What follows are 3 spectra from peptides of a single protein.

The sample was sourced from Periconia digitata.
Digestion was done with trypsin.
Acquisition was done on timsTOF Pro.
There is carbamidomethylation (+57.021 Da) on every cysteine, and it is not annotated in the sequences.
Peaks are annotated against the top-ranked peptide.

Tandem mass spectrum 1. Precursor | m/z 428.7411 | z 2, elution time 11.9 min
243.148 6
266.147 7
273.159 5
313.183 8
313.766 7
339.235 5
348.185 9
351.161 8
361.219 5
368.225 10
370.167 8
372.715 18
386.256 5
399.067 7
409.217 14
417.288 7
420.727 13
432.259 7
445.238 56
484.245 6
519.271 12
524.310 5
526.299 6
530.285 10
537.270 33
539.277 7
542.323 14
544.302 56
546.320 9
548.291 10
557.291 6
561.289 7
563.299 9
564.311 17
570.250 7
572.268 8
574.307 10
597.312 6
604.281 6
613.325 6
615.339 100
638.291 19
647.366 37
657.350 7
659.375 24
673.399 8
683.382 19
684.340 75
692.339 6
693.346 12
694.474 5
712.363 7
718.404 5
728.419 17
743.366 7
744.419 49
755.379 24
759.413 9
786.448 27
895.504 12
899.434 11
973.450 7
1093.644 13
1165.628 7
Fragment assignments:
ion	m/z
y3 +NSK	348.185
y4 +P	445.238
y5 +V	544.302
y6 +A	615.339
y7 +L	728.419
b4	313.183
y5-H2O	526.299
b8-NH3	693.346
Proposed sequence: AGLAVPNSK
How sure: confident

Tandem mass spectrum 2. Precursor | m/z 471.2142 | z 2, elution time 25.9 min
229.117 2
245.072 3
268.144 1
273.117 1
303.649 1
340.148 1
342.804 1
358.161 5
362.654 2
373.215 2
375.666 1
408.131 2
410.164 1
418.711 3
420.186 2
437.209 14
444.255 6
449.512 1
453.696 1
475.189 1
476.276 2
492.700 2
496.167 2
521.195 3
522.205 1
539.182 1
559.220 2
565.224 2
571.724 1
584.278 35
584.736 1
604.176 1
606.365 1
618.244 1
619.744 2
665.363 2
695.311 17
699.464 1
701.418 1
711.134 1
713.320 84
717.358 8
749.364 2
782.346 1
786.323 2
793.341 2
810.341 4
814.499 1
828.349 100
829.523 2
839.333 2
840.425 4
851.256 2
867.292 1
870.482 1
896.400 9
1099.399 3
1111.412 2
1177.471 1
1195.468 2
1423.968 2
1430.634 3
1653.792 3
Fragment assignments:
ion	m/z
y3 +FDR	437.209
y4 +F	584.278
y5 +E	713.320
y6 +D	828.349
b2 +LD	229.117
b3 +E	358.161
y2-NH3	273.117
y3-NH3	420.186
y5-H2O	695.311
y6-H2O	810.341
b3-H2O	340.148
Proposed sequence: LDEFFDR
How sure: confident

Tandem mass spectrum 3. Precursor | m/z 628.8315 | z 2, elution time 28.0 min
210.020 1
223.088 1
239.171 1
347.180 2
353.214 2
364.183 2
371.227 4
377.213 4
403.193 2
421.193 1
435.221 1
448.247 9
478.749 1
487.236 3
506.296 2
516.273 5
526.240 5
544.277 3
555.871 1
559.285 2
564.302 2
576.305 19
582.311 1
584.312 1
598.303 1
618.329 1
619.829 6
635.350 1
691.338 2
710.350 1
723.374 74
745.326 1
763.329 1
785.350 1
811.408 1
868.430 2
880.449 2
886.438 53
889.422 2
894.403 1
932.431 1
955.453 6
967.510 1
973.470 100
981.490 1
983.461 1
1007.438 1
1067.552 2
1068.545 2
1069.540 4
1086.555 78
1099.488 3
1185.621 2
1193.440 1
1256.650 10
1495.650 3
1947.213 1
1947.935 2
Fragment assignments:
ion	m/z
y3 +TTR	377.213
y4 +A	448.247
y5 +Q	576.305
y6 +F	723.374
y7 +Y	886.438
y8 +S	973.470
y8(2+)	487.236
y9 +L	1086.555
y10 +V	1185.621
b4	371.227
b8	880.449
b9 +T	981.490
y5-NH3	559.285
y7-H2O	868.430
y8-H2O	955.453
y9-H2O	1068.545
y9-NH3	1069.540
y10-H2O(2+)	584.312
b4-H2O	353.214
b5-H2O	516.273
precursor-H2O(2+)	619.829
precursor	1256.650
int. LSY	364.183
Proposed sequence: AVLSYFQATTR
How sure: confident

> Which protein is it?
Mitochondrial thiamine pyrophosphate carrier 1 (PDIGIT_LOCUS1100, A0A9W4U3G0).

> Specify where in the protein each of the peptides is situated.
AGLAVPNSK (108-116), LDEFFDR (117-123), AVLSYFQATTR (153-163).

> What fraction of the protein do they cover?
5% coverage, from 27 of 494 residues.